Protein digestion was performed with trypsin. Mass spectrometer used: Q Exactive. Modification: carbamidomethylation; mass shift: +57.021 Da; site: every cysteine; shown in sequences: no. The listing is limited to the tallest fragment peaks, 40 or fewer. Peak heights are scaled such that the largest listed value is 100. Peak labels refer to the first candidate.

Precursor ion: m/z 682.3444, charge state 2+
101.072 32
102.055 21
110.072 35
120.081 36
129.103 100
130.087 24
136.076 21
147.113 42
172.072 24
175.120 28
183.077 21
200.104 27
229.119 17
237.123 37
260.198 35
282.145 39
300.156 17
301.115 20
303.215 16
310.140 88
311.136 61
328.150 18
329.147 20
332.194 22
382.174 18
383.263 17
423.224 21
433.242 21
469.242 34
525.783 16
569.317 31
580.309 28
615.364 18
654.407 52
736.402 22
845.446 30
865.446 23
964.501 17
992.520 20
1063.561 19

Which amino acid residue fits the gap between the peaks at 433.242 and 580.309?
The gap is 147.067, which matches phenylalanine (F), residue mass 147.068.

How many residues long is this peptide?
13 residues long.

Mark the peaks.
147.113  y1 +K
332.194  y3 +GQ
433.242  y4 +T
580.309  y5 +F
736.402  y7 +GV
865.446  y8 +E
329.147  b3 +EAQ
129.103  y1-H2O
130.087  y1-NH3
183.077  b2-H2O
311.136  b3-H2O
382.174  b4-H2O
102.055  a1
282.145  int AVE-H2O
300.156  int AVE
101.072  Imm-Q
120.081  Imm-F

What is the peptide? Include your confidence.
EAQAVEGVFTGQK [0.99]